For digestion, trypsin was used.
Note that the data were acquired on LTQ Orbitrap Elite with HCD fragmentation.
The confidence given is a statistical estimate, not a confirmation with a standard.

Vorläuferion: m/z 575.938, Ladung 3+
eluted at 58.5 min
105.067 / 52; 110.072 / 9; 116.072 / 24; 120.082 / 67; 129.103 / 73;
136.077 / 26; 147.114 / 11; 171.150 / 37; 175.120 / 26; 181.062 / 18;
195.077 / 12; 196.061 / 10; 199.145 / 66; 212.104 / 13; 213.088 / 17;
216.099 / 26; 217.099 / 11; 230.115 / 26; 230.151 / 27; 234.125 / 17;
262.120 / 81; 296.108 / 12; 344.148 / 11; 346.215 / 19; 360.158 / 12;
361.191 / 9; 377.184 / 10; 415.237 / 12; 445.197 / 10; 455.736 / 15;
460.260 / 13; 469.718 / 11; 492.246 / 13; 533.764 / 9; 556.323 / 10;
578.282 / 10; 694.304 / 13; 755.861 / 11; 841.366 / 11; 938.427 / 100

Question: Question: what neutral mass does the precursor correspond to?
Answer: 1724.792 Da. Working: subtract the proton mass 1.00728 from the m/z, then multiply by 3.

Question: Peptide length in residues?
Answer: The peptide has 15 residues.

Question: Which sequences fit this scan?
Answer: SQDDLTKPFSDETSR - 0.99

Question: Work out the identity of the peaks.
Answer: 120.082 [F immonium], 175.120 [y1], 216.099 [b2], 344.148 [internal DDL], 445.197 [internal DDLT], 460.260 [internal KPFS], 469.718 [y8 2+], 492.246 [y4], 533.764 [y9 2+], 694.304 [y6], 755.861 [y13 2+], 841.366 [y7], 938.427 [y8]

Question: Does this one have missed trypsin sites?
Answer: It has none.

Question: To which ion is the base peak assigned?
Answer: mz=938.427; ion=y8; description=the last 8 residues (PFSDETSR), charge 1+

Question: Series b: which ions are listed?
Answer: b2.

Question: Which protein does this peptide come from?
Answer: M-AAA protease subunit (CAALFM_C200700WA, Q5AD10), residues 746 to 760.